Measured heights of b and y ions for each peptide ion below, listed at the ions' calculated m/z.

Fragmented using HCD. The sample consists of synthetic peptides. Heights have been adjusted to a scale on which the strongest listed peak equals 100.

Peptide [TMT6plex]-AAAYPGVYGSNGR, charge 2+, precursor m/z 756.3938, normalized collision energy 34
MZ 175.119 INT 32.0 (y1)
MZ 232.140 INT 6.0 (y2)
MZ 301.207 INT 47.0 (b1)
MZ 346.183 INT 3.0 (y3)
MZ 372.244 INT 59.0 (b2)
MZ 433.215 INT 3.0 (y4)
MZ 443.282 INT 100.0 (b3)
MZ 453.725 INT 4.0 (y9(2+))
MZ 490.237 INT 10.0 (y5)
MZ 606.345 INT 95.0 (b4)
MZ 653.300 INT 13.0 (y6)
MZ 703.398 INT 2.0 (b5)
MZ 752.369 INT 4.0 (y7)
MZ 760.419 INT 26.0 (b6)
MZ 809.390 INT 9.0 (y8)
MZ 859.488 INT 26.0 (b7)
MZ 906.443 INT 94.0 (y9)
MZ 1022.551 INT 5.0 (b8)
MZ 1069.506 INT 21.0 (y10)
MZ 1079.572 INT 5.0 (b9)
MZ 1140.543 INT 22.0 (y11)
MZ 1211.580 INT 24.0 (y12)

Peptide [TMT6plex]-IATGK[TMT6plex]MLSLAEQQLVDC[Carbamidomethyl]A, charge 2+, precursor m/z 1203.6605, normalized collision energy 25
MZ 343.254 INT 6.0 (b1)
MZ 365.113 INT 5.0 (y3)
MZ 515.339 INT 3.0 (b3)
MZ 577.265 INT 4.0 (y5)
MZ 705.324 INT 4.0 (y6)
MZ 787.473 INT 7.0 (b11(2+))
MZ 833.382 INT 7.0 (y7)
MZ 851.502 INT 7.0 (b12(2+))
MZ 915.532 INT 34.0 (b13(2+))
MZ 972.074 INT 73.0 (b14(2+))
MZ 1021.608 INT 100.0 (b15(2+))
MZ 1033.462 INT 5.0 (y9)
MZ 1060.659 INT 4.0 (b6)
MZ 1079.121 INT 77.0 (b16(2+))
MZ 1159.137 INT 26.0 (b17(2+))
MZ 1173.743 INT 7.0 (b7)
MZ 1233.578 INT 5.0 (y11)
MZ 1373.859 INT 6.0 (b9)
MZ 1444.896 INT 6.0 (b10)
MZ 1573.939 INT 7.0 (b11)

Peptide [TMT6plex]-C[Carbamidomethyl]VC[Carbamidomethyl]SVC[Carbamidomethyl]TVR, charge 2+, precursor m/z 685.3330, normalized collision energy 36
MZ 175.119 INT 100.0 (y1)
MZ 274.187 INT 14.0 (y2)
MZ 390.201 INT 71.0 (b1)
MZ 489.269 INT 33.0 (b2)
MZ 634.334 INT 9.0 (y5)
MZ 649.300 INT 43.0 (b3)
MZ 736.332 INT 65.0 (b4)
MZ 835.400 INT 57.0 (b5)
MZ 881.397 INT 43.0 (y7)
MZ 980.465 INT 54.0 (y8)
MZ 995.431 INT 34.0 (b6)
MZ 1096.479 INT 33.0 (b7)

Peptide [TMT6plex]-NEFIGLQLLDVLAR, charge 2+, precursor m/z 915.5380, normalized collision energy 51
MZ 175.119 INT 70.0 (y1)
MZ 246.156 INT 13.0 (y2)
MZ 344.213 INT 67.0 (b1)
MZ 359.240 INT 7.0 (y3)
MZ 458.309 INT 38.0 (y4)
MZ 473.256 INT 100.0 (b2)
MZ 573.336 INT 3.0 (y5)
MZ 620.324 INT 60.0 (b3)
MZ 686.420 INT 1.0 (y6)
MZ 733.408 INT 19.0 (b4)
MZ 790.430 INT 49.0 (b5)
MZ 799.504 INT 1.0 (y7)
MZ 903.514 INT 9.0 (b6)
MZ 1031.572 INT 4.0 (b7)

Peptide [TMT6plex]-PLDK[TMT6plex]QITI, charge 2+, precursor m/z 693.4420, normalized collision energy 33
MZ 233.150 INT 5.0 (y2)
MZ 440.307 INT 12.0 (b2)
MZ 456.800 INT 16.0 (b4(2+))
MZ 520.829 INT 76.0 (b5(2+))
MZ 555.334 INT 72.0 (b3)
MZ 577.371 INT 100.0 (b6(2+))
MZ 627.895 INT 65.0 (b7(2+))
MZ 831.550 INT 46.0 (y5)
MZ 946.577 INT 11.0 (y6)
MZ 1059.661 INT 6.0 (y7)

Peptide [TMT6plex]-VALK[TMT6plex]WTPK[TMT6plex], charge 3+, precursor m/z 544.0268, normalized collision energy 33
MZ 237.168 INT 2.0 (y2(2+))
MZ 329.239 INT 28.0 (b1)
MZ 376.276 INT 19.0 (y1)
MZ 400.276 INT 12.0 (b2)
MZ 435.812 INT 40.0 (b4(2+))
MZ 473.328 INT 100.0 (y2)
MZ 513.360 INT 13.0 (b3)
MZ 528.852 INT 35.0 (b5(2+))
MZ 559.360 INT 18.0 (y5(2+))
MZ 574.376 INT 24.0 (y3)
MZ 579.376 INT 81.0 (b6(2+))
MZ 615.902 INT 16.0 (y6(2+))
MZ 651.421 INT 56.0 (y7(2+))
MZ 760.456 INT 18.0 (y4)
MZ 1157.745 INT 4.0 (b6)

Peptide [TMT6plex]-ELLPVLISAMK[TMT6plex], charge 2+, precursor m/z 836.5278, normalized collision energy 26
MZ 359.213 INT 12.0 (b1)
MZ 376.276 INT 11.0 (y1)
MZ 472.297 INT 24.0 (b2)
MZ 507.316 INT 8.0 (y2)
MZ 578.353 INT 6.0 (y3)
MZ 585.381 INT 100.0 (b3)
MZ 665.385 INT 16.0 (y4)
MZ 778.469 INT 11.0 (y5)
MZ 781.502 INT 8.0 (b5)
MZ 891.553 INT 8.0 (y6)
MZ 894.586 INT 11.0 (b6)
MZ 990.622 INT 4.0 (y7)
MZ 1007.670 INT 13.0 (b7)
MZ 1087.675 INT 95.0 (y8)
MZ 1094.702 INT 3.0 (b8)
MZ 1165.739 INT 3.0 (b9)
MZ 1200.759 INT 13.0 (y9)
MZ 1296.780 INT 4.0 (b10)
MZ 1313.843 INT 9.0 (y10)

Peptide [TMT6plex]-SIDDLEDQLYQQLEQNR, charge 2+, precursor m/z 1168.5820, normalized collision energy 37
MZ 175.119 INT 21.0 (y1)
MZ 289.162 INT 5.0 (y2)
MZ 317.202 INT 46.0 (b1)
MZ 417.220 INT 25.0 (y3)
MZ 430.286 INT 18.0 (b2)
MZ 545.313 INT 59.0 (b3)
MZ 546.263 INT 8.0 (y4)
MZ 659.347 INT 14.0 (y5)
MZ 660.340 INT 100.0 (b4)
MZ 773.424 INT 17.0 (b5)
MZ 787.406 INT 10.0 (y6)
MZ 902.467 INT 28.0 (b6)
MZ 915.464 INT 9.0 (y7)
MZ 1017.494 INT 46.0 (b7)
MZ 1078.528 INT 16.0 (y8)
MZ 1145.552 INT 21.0 (b8)
MZ 1191.612 INT 7.0 (y9)
MZ 1258.636 INT 10.0 (b9)
MZ 1319.670 INT 31.0 (y10)
MZ 1421.700 INT 7.0 (b10)
MZ 1434.697 INT 8.0 (y11)
MZ 1563.740 INT 5.0 (y12)
MZ 1676.824 INT 7.0 (y13)
MZ 1677.817 INT 4.0 (b12)

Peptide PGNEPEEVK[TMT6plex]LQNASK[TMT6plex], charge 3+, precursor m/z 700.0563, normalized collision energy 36
MZ 155.081 INT 12.0 (b2)
MZ 269.124 INT 28.0 (b3)
MZ 376.276 INT 11.0 (y1)
MZ 398.167 INT 24.0 (b4)
MZ 463.308 INT 12.0 (y2)
MZ 534.345 INT 10.0 (y3)
MZ 605.319 INT 4.0 (b9(2+))
MZ 623.898 INT 16.0 (y7(2+))
MZ 624.262 INT 1.0 (b6)
MZ 648.388 INT 18.0 (y4)
MZ 661.861 INT 1.0 (b10(2+))
MZ 673.432 INT 13.0 (y8(2+))
MZ 725.891 INT 1.0 (b11(2+))
MZ 737.953 INT 12.0 (y9(2+))
MZ 753.305 INT 1.0 (b7)
MZ 776.446 INT 10.0 (y5)
MZ 802.475 INT 10.0 (y10(2+))
MZ 851.001 INT 100.0 (y11(2+))
MZ 889.530 INT 10.0 (y6)
MZ 915.522 INT 7.0 (y12(2+))
MZ 972.544 INT 7.0 (y13(2+))
MZ 1001.055 INT 13.0 (y14(2+))
MZ 1246.788 INT 2.0 (y7)

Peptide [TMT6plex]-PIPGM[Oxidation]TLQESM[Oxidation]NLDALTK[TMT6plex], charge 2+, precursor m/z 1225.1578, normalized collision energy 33
MZ 327.223 INT 1.9 (b1)
MZ 376.276 INT 24.1 (y1)
MZ 440.307 INT 100.0 (b2)
MZ 477.323 INT 22.2 (y2)
MZ 590.407 INT 7.4 (y3)
MZ 594.381 INT 3.7 (b4)
MZ 661.445 INT 48.1 (y4)
MZ 741.417 INT 3.7 (b5)
MZ 776.472 INT 7.4 (y5)
MZ 804.429 INT 3.7 (y12(2+))
MZ 842.464 INT 1.9 (b6)
MZ 889.556 INT 3.7 (y6)
MZ 955.548 INT 1.9 (b7)
MZ 1003.599 INT 5.6 (y7)
MZ 1005.508 INT 7.4 (y16(2+))
MZ 1083.607 INT 3.7 (b8)
MZ 1150.634 INT 3.7 (y8)
MZ 1212.650 INT 1.9 (b9)

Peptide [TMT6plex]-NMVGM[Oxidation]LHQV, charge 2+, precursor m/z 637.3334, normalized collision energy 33
MZ 246.145 INT 37.0 (y2)
MZ 344.213 INT 14.8 (b1)
MZ 383.204 INT 66.7 (y3)
MZ 475.254 INT 22.2 (b2)
MZ 496.288 INT 7.4 (y4)
MZ 514.765 INT 100.0 (b7(2+))
MZ 574.322 INT 29.6 (b3)
MZ 578.794 INT 100.0 (b8(2+))
MZ 631.344 INT 40.7 (b4)
MZ 778.379 INT 74.1 (b5)
MZ 891.463 INT 85.2 (b6)
MZ 1028.522 INT 14.8 (b7)

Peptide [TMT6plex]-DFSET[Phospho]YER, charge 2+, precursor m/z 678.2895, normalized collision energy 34
MZ 175.119 INT 100.0 (y1)
MZ 304.162 INT 14.0 (y2)
MZ 345.197 INT 47.0 (b1)
MZ 467.225 INT 43.0 (y3)
MZ 492.266 INT 17.0 (b2)
MZ 579.298 INT 23.0 (b3)
MZ 708.340 INT 40.0 (b4)
MZ 1011.382 INT 3.0 (y7)